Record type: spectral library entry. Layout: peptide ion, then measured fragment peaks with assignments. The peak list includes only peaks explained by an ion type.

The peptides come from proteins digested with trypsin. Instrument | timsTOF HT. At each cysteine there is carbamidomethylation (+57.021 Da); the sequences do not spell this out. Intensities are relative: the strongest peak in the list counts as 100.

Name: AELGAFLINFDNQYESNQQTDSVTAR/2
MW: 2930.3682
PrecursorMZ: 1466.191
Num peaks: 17
446.274 29 y4
533.307 52 y5
589.300 75 b6
648.335 63 y6
674.385 25 a7
702.390 100 b7
749.380 34 y7
815.464 88 b8
929.510 77 b9
1005.493 92 y9
1076.580 65 b10
1191.603 47 b11
1206.566 37 y11
1237.073 23 y21-NH3++
1245.581 30 y21++
2618.203 46 y23
2731.314 68 y24
Match probability: 99%